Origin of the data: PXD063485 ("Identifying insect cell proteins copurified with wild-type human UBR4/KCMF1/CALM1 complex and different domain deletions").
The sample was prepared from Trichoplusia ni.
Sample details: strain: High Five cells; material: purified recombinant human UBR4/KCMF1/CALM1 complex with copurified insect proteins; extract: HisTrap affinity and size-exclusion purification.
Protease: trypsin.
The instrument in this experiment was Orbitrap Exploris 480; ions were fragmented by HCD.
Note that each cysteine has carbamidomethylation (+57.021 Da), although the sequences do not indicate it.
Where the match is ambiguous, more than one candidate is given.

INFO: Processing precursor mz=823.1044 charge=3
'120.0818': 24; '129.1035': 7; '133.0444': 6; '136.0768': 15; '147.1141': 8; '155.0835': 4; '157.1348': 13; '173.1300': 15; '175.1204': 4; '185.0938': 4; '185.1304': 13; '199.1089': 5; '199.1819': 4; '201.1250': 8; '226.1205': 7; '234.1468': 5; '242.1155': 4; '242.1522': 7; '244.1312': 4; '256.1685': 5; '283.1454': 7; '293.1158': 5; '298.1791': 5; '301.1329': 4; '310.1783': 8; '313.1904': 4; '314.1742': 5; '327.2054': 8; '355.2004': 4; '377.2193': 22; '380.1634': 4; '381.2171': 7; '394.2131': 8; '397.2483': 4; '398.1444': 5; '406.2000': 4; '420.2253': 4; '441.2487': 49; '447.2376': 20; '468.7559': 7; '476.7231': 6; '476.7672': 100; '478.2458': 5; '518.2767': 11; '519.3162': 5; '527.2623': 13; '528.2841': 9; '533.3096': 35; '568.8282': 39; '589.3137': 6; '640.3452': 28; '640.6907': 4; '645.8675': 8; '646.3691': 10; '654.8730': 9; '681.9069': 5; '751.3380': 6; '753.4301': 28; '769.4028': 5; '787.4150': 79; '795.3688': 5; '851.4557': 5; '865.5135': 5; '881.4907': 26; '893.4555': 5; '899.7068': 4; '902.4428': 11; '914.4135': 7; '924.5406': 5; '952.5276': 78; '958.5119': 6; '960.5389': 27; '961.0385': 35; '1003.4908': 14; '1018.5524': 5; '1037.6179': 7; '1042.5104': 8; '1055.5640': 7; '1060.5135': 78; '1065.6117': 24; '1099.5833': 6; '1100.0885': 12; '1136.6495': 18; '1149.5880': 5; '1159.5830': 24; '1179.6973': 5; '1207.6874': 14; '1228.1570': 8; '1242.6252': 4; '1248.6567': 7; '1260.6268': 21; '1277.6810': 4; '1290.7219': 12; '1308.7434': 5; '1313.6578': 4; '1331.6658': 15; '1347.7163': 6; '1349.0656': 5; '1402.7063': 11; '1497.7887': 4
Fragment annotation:
| m/z | ion |
|---|---|
| 147.1141 | y1 +K |
| 310.1783 | y2 +Y |
| 447.2376 | y3 +H |
| 518.2767 | y4 +A |
| 589.3137 | y5 +A |
| 787.4150 | y7 +PT |
| 394.2131 | y7²⁺ |
| 902.4428 | y8 +D |
| 1003.4908 | y9 +T |
| 1060.5135 | y10 +G |
| 1159.5830 | y11 +V |
| 1260.6268 | y12 +T |
| 1331.6658 | y13 +A |
| 1402.7063 | y14 +A |
| 527.2623 | b5 |
| 640.3452 | b6 +I |
| 753.4301 | b7 +L |
| 377.2193 | b7²⁺ |
| 881.4907 | b8 +Q |
| 441.2487 | b8²⁺ |
| 952.5276 | b9 +A |
| 476.7672 | b9²⁺ |
| 1065.6117 | b10 +L |
| 533.3096 | b10²⁺ |
| 1136.6495 | b11 +A |
| 568.8282 | b11²⁺ |
| 1207.6874 | b12 +A |
| 1308.7434 | b13 +T |
| 654.8730 | b13²⁺ |
| 129.1035 | y1-H2O |
| 769.4028 | y7-H2O |
| 1042.5104 | y10-H2O |
| 1242.6252 | y12-H2O |
| 1313.6578 | y13-H2O |
| 1497.7887 | y15-H2O |
| 1290.7219 | b13-H2O |
| 645.8675 | b13-H2O²⁺ |
| 1037.6179 | a10 |
| 1179.6973 | a12 |
| 155.0835 | GP internal |
| 157.1348 | AL-CO internal |
| 173.1300 | TV-CO internal |
| 185.1304 | AL internal |
| 199.1089 | PT internal |
| 201.1250 | TV internal |
| 226.1205 | AAT-H2O internal |
| 242.1522 | LQ internal |
| 244.1312 | AAT internal |
| 256.1685 | ALA internal |
| 301.1329 | HY internal |
| 313.1904 | LQA internal |
| 327.2054 | ALAA internal |
| 478.2458 | PTAAH internal |
| 136.0768 | Imm-Y |
| 646.3691 | b13-H2O²⁺+i |
Best candidate: RGPTDILQALAATVGTDPTAAHYK - 99%
PTMs: none
Mass error: +1.9 ppm
Explained intensity: 76%
Bonds covered: 18 of 23
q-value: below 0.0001
Protein: Protein PTCD3 homolog, mitochondrial-like (LOC113508484, A0A7E5X4M0)
Taxon: Trichoplusia ni
Precursor neutral mass: 2466.291 Da